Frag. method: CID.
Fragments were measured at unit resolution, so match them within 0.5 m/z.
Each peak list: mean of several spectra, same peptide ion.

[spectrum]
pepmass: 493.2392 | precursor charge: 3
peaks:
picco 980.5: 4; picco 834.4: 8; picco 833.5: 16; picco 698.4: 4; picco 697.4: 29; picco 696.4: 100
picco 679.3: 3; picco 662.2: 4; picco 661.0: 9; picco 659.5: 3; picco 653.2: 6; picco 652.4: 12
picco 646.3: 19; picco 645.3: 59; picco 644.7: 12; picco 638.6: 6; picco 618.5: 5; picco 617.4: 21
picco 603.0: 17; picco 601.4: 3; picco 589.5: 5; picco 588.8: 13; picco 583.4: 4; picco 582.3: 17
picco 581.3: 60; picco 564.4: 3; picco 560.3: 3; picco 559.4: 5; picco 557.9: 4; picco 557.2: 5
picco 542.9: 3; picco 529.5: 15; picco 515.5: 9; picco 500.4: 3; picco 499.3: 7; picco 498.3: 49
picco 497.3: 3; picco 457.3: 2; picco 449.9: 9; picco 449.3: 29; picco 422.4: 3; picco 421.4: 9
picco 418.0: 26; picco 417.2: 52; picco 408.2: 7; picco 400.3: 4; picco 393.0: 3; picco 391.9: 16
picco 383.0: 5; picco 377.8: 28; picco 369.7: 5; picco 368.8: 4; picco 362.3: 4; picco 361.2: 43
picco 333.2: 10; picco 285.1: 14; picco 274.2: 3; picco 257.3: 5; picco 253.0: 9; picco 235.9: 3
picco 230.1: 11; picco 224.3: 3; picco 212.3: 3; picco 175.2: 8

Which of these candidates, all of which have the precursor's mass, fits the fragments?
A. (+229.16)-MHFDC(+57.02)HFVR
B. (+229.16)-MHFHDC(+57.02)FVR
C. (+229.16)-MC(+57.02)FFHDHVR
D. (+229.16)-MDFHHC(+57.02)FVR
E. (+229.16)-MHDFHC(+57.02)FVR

Answer: B
Matched b and y ions by option: 14 for A, 17 for B, 6 for C, 10 for D and 12 for E.

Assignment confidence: 99%
Peak labels: 175.2 y1 | 274.2 y2 | 421.4 y3 | 581.3 y4 | 696.4 y5 | 833.5 y6 | 417.2 y6++ | 980.5 y7 | 559.4 y8++ | 361.2 b1 | 498.3 b2 | 645.3 b3 | 391.9 b4++ | 449.3 b5++ | 529.5 b6++ | 603.0 b7++ | 652.4 b8++ | 679.3 y5-NH3 | 333.2 a1 | 617.4 a3 | 362.3 b1 M+1 | 422.4 y3 M+1 | 499.3 b2 M+1 | 582.3 y4 M+1 | 646.3 b3 M+1 | 697.4 y5 M+1 | 834.4 y6 M+1